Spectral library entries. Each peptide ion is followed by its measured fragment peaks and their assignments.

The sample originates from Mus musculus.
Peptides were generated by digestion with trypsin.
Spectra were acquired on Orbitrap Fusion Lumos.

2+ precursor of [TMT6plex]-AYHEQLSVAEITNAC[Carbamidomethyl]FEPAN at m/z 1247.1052
```
120.081 (rel. 20) imm. F
133.043 (rel. 11) imm. C(cam)
133.061 (rel. 18) y1
138.055 (rel. 10)
141.102 (rel. 56) int(PA-28)
169.097 (rel. 84) int(PA)
186.087 (rel. 8) y2-18
187.072 (rel. 20) y2-17
201.087 (rel. 12) int(AE)
204.098 (rel. 45) y2
209.092 (rel. 8)
215.139 (rel. 10) int(IT)
216.098 (rel. 14) int(TN)
230.170 (rel. 22) intact tag
232.075 (rel. 8) int(AC[Carbamidomethyl])
273.213 (rel. 14) a1
277.119 (rel. 10) int(FE)
280.112 (rel. 24) int(C[Carbamidomethyl]F-28)
284.124 (rel. 13) y3-17
287.135 (rel. 16) int(TNA)
301.151 (rel. 79) y3
301.208 (rel. 33) b1
308.107 (rel. 14) int(C[Carbamidomethyl]F)
346.118 (rel. 8) int(NAC[Carbamidomethyl])
365.690 (rel. 20)
374.204 (rel. 14)
415.722 (rel. 18)
429.719 (rel. 91)
436.276 (rel. 18) a2
437.149 (rel. 10) int(C[Carbamidomethyl]FE)
464.271 (rel. 61) b2
472.264 (rel. 11)
486.261 (rel. 53)
512.260 (rel. 8)
515.781 (rel. 12)
520.772 (rel. 100)
529.777 (rel. 50)
556.310 (rel. 8)
558.230 (rel. 7) int(YHEQ)
565.314 (rel. 10)
570.306 (rel. 41)
573.335 (rel. 28) a3
579.312 (rel. 10)
579.813 (rel. 10)
595.285 (rel. 7)
601.330 (rel. 60) b3
614.830 (rel. 34)
679.352 (rel. 33) b10^2
702.377 (rel. 17) a4
730.373 (rel. 83) b4
747.400 (rel. 13)
830.436 (rel. 21) a5
858.431 (rel. 77) b5
943.520 (rel. 18) a6
971.515 (rel. 40) b6
1030.552 (rel. 7) a7
1040.536 (rel. 40) b7-18
1058.546 (rel. 39) b7
1130.626 (rel. 9)
1139.604 (rel. 16) b8-18
1157.613 (rel. 15) b8
1158.616 (rel. 16) b8+i
1228.651 (rel. 20) b9
1357.691 (rel. 19) b10
```
Chance of being right: 99%